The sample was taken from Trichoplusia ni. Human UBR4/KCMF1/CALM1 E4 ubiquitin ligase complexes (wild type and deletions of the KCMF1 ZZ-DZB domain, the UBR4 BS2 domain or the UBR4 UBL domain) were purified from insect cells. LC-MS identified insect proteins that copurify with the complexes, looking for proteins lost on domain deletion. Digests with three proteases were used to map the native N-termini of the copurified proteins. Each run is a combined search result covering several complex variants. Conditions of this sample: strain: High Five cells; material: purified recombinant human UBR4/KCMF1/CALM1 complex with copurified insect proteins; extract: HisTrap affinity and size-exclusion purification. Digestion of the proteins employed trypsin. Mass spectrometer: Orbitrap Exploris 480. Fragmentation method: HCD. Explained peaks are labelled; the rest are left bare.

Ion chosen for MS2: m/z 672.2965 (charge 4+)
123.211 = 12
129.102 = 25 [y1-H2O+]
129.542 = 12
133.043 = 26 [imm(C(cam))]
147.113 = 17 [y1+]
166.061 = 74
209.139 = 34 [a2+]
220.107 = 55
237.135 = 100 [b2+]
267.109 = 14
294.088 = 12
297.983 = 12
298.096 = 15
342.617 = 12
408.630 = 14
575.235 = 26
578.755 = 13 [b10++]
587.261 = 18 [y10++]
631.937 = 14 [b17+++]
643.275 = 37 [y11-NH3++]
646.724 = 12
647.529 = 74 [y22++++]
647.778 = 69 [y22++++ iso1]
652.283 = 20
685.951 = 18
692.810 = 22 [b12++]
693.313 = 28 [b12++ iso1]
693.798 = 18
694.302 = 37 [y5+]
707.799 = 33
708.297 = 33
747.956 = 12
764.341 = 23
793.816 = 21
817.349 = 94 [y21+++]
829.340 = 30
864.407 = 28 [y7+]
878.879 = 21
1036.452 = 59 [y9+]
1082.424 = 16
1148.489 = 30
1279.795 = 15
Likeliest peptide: VHC[Carbamidomethyl]SAGRVC[Carbamidomethyl]EIDEHGDAVC[Carbamidomethyl]NC[Carbamidomethyl]IK
Reliability: 90%
PTMs: carbamidomethylation on C3, carbamidomethylation on C9, carbamidomethylation on C19 and carbamidomethylation on C21
Formula: C106H172N36O38S4
Matched intensity: 55%
Bond coverage: 10 of 22
Source protein: SPARC (LOC113493345, A0A7E5VFQ8)
Organism: Trichoplusia ni
Measured neutral mass: 2685.157 Da
Order not fixed by the main ion series: C3-E10, I11-D12, G15-D16, C19-I22